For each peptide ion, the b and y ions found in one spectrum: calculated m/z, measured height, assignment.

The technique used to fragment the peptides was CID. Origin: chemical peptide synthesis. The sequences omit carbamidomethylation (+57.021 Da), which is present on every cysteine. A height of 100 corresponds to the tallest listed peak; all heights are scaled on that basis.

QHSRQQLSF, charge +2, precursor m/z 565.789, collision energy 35
• 166.086 <9> [y1]
• 253.118 <73> [y2]
• 255.133 <1> [b4^2]
• 266.125 <8> [b2]
• 319.162 <5> [b5^2]
• 353.157 <3> [b3]
• 366.202 <20> [y3]
• 383.191 <8> [b6^2]
• 433.230 <4> [y7^2]
• 439.733 <67> [b7^2]
• 483.249 <100> [b8^2]
• 494.261 <9> [y4]
• 501.759 <8> [y8^2]
• 509.258 <4> [b4]
• 622.320 <8> [y5]
• 637.316 <4> [b5]
• 765.375 <8> [b6]
• 778.421 <11> [y6]
• 865.453 <31> [y7]
• 878.459 <16> [b7]
• 965.491 <5> [b8]
• 1002.512 <5> [y8]

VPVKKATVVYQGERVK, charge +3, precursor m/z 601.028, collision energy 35
• 197.128 <9> [b2]
• 246.181 <1> [y2]
• 266.166 <1> [y4^2]
• 294.677 <1> [y5^2]
• 296.197 <6> [b3]
• 312.216 <2> [b6^2]
• 358.706 <3> [y6^2]
• 362.739 <9> [b7^2]
• 402.282 <17> [y3]
• 412.274 <36> [b8^2]
• 424.292 <8> [b4]
• 440.238 <32> [y7^2]
• 461.808 <10> [b9^2]
• 489.772 <8> [y8^2]
• 531.325 <8> [y4]
• 539.306 <12> [y9^2]
• 543.340 <27> [b10^2]
• 552.387 <19> [b5]
• 588.346 <46> [y5]
• 607.369 <2> [b11^2]
• 623.424 <2> [b6]
• 625.349 <24> [y11^2]
• 635.880 <3> [b12^2]
• 689.396 <77> [y12^2]
• 700.401 <16> [b13^2]
• 716.405 <39> [y6]
• 724.472 <9> [b7]
• 753.444 <100> [y13^2]
• 778.451 <15> [b14^2]
• 802.978 <100> [y14^2]
• 823.540 <17> [b8]
• 827.986 <31> [b15^2]
• 851.504 <53> [y15^2]
• 879.468 <37> [y7]
• 922.608 <14> [b9]
• 978.537 <7> [y8]
• 1077.605 <1> [y9]
• 1085.672 <3> [b10]
• 1178.653 <1> [y10]
• 1213.730 <1> [b11]
• 1249.690 <1> [y11]

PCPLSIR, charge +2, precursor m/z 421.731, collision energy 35
• 175.119 <2> [y1]
• 258.091 <43> [b2]
• 288.203 <1> [y2]
• 293.190 <2> [y5^2]
• 355.143 <1> [b3]
• 373.205 <6> [y6^2]
• 375.235 <1> [y3]
• 468.228 <1> [b4]
• 488.319 <1> [y4]
• 555.260 <1> [b5]
• 585.372 <100> [y5]
• 668.344 <1> [b6]
• 745.403 <2> [y6]

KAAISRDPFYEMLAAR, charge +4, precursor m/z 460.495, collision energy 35
• 136.092 <2> [b3^2]
• 159.100 <1> [y3^2]
• 175.119 <7> [y1]
• 200.139 <1> [b2]
• 209.803 <1> [b6^3]
• 215.642 <6> [y4^2]
• 246.156 <12> [y2]
• 248.145 <1> [b7^3]
• 271.176 <1> [b3]
• 280.496 <1> [b8^3]
• 281.163 <13> [y5^2]
• 314.200 <2> [b6^2]
• 317.193 <62> [y3]
• 329.519 <6> [b9^3]
• 345.684 <6> [y6^2]
• 371.714 <2> [b7^2]
• 383.873 <7> [b10^3]
• 384.261 <7> [b4]
• 420.240 <7> [b8^2]
• 427.215 <37> [y7^2]
• 430.277 <38> [y4]
• 470.568 <15> [b12^3]
• 485.906 <1> [y12^3]
• 493.775 <38> [b9^2]
• 508.262 <55> [b13^3]
• 523.601 <3> [y13^3]
• 531.941 <15> [b14^3]
• 547.280 <4> [y14^3]
• 549.276 <2> [y9^2]
• 555.620 <4> [b15^3]
• 561.318 <24> [y5]
• 575.306 <32> [b10^2]
• 627.394 <1> [b6]
• 639.828 <65> [b11^2]
• 690.360 <4> [y6]
• 705.348 <100> [b12^2]
• 728.356 <1> [y12^2]
• 742.421 <1> [b7]
• 761.890 <12> [b13^2]
• 784.898 <1> [y13^2]
• 797.408 <1> [b14^2]
• 820.417 <1> [y14^2]
• 839.473 <1> [b8]
• 853.424 <1> [y7]
• 1000.492 <1> [y8]
• 1097.545 <1> [y9]

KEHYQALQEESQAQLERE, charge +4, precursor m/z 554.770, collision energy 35
• 186.761 <1> [b4^3]
• 198.106 <1> [b3^2]
• 217.106 <1> [y3^2]
• 229.447 <1> [b5^3]
• 253.126 <1> [b6^3]
• 258.145 <2> [b2]
• 273.648 <4> [y4^2]
• 290.820 <1> [b7^3]
• 304.162 <8> [y2]
• 333.507 <1> [b8^3]
• 337.677 <7> [y5^2]
• 373.196 <10> [y6^2]
• 376.521 <2> [b9^3]
• 379.185 <2> [b6^2]
• 395.204 <1> [b3]
• 419.535 <9> [b10^3]
• 433.204 <35> [y3]
• 435.727 <8> [b7^2]
• 437.225 <5> [y7^2]
• 448.546 <8> [b11^3]
• 480.741 <8> [y8^2]
• 491.232 <21> [b12^3]
• 499.756 <17> [b8^2]
• 514.911 <75> [b13^3]
• 546.288 <100> [y4]
• 557.597 <1> [b14^3]
• 558.267 <1> [b4]
• 564.278 <10> [b9^2]
• 595.292 <50> [b15^3]
• 628.799 <31> [b10^2]
• 638.306 <15> [b16^3]
• 672.315 <18> [b11^2]
• 674.347 <28> [y5]
• 686.326 <2> [b5]
• 690.340 <46> [b17^3]
• 730.355 <4> [y12^2]
• 736.344 <61> [b12^2]
• 745.384 <17> [y6]
• 765.873 <3> [y13^2]
• 771.863 <25> [b13^2]
• 835.892 <30> [b14^2]
• 870.447 <1> [b7]
• 873.442 <2> [y7]
• 892.434 <2> [b15^2]
• 911.434 <1> [y15^2]
• 956.955 <1> [b16^2]
• 960.474 <1> [y8]
• 998.505 <1> [b8]
• 1127.548 <1> [b9]
• 1343.623 <1> [b11]